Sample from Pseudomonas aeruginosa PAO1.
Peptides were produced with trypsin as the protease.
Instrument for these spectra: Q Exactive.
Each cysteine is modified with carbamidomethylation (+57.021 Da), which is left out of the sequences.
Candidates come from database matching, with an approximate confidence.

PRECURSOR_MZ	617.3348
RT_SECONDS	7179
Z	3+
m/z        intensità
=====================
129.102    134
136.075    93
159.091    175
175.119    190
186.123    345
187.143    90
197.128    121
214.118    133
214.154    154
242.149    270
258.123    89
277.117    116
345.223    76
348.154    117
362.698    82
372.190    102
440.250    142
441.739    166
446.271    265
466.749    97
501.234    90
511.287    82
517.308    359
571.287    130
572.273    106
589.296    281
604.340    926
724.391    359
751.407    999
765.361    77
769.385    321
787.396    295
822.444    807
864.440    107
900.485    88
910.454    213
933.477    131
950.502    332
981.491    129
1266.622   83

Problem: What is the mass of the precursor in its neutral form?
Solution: 1848.983 Da, found by subtracting 1.00728 from the m/z and multiplying the difference by 3.

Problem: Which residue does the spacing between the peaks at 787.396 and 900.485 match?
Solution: The distance between the peaks is 113.089, which fits the residue mass of leucine or isoleucine (L/I), 113.084.

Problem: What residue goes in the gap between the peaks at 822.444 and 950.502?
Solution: Gap: 128.058 | Match: glutamine (Q) | Residue mass: 128.059

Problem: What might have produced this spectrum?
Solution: QLFEAPTLQAFSATVAR (confidence 99%)

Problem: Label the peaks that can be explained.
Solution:
* 175.12 = y(1)
* 214.15 = a(2)
* 242.15 = b(2)
* 277.12 = int FE
* 345.22 = y(3)
* 348.15 = int FEA
* 372.19 = b(3)-NH3
* 440.25 = int PTLQ
* 446.27 = y(4)
* 466.75 = y(9)-H2O^2+
* 501.23 = b(4)-NH3
* 511.29 = int PTLQA
* 517.31 = y(5)
* 571.29 = b(5)-H2O
* 572.27 = b(5)-NH3
* 589.30 = b(5)
* 604.34 = y(6)
* 751.41 = y(7)
* 769.39 = b(7)-H2O
* 787.40 = b(7)
* 822.44 = y(8)
* 900.49 = b(8)
* 933.48 = y(9)-NH3
* 950.50 = y(9)

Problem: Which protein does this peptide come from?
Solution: PvdL (pvdL, Q9I157), residues 638 to 654.